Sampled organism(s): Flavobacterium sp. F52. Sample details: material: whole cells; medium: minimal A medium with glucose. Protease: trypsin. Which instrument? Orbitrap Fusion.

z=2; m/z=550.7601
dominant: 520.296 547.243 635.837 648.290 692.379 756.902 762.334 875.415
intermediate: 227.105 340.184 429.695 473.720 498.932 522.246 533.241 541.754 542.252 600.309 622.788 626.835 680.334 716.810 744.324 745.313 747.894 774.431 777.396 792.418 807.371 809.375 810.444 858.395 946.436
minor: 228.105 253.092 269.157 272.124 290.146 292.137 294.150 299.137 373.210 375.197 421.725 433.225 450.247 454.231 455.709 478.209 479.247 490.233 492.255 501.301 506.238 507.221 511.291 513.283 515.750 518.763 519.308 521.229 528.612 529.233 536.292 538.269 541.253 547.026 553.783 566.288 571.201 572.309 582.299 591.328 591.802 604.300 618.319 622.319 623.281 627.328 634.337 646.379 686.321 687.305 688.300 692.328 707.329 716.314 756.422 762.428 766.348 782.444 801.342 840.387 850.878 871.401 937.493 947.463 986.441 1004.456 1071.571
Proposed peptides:
  GPHENYIDR: fairly confident, 90%
Elemental formula: C47H69N15O16 | Intensity explained: 12% | Bonds covered: 6 of 8 | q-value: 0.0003 | Measured neutral mass: 1099.506 Da | Residues whose order the peaks leave open: Y6-I7, D8-R9
Marked peaks:
290.146 → y2
566.288 → y4
680.334 → y5
809.375 → y6
946.436 → y7
473.720 → y7^2
522.246 → y8^2
292.137 → b3
541.754 → p-H2O^2
542.252 → p-NH3^2